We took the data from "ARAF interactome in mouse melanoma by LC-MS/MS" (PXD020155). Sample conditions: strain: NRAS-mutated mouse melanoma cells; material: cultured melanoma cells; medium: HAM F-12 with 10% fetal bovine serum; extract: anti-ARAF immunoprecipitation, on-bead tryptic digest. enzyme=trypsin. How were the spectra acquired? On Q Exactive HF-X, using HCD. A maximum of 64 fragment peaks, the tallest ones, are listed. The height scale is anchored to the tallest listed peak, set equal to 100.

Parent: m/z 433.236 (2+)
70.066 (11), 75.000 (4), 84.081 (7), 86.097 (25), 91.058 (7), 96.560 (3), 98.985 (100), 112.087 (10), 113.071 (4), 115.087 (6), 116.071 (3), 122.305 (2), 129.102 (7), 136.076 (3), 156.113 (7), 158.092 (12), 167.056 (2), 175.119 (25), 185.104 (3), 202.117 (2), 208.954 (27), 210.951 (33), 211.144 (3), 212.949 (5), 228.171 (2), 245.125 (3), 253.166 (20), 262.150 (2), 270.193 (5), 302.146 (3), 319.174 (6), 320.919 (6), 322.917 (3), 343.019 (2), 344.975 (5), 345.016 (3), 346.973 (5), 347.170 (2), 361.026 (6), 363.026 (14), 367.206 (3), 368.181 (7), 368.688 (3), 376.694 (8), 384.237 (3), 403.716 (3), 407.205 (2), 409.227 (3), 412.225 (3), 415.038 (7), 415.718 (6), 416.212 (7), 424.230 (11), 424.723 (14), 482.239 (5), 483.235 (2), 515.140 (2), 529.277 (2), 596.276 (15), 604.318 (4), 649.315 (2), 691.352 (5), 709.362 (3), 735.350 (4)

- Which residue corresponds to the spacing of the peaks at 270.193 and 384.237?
  The step is 114.044; asparagine (N) has residue mass 114.043 and matches it.

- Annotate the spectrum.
  86.097 immonium L/I | 112.087 immonium R-NH3 | 136.076 immonium Y | 158.092 y1-NH3+ | 175.119 y1+ | 245.125 y2-NH3+ | 253.166 b2-NH3+ | 262.150 y2+ | 270.193 b2+ | 302.146 y3-NH3+ | 319.174 y3+ | 367.206 b3-NH3+ | 368.181 y6-NH3++ | 376.694 y6++ | 384.237 b3+ | 424.230 prec-H2O++ | 424.723 prec-NH3++ | 482.239 y4+ | 596.276 y5+ | 604.318 b5+ | 691.352 b6+ | 735.350 y6-NH3+

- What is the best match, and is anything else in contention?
  LRNYGSR
Estimated probability: 0.99

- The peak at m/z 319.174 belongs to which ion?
  m/z 319.174 = y3+; the last 3 residues (GSR), charge 1+.

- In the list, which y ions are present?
  y1, y2, y3, y4, y5 and y6.

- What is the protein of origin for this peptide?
  E3 ubiquitin-protein ligase MYCBP2 (Mycbp2, Q7TPH6), residues 1830 to 1836.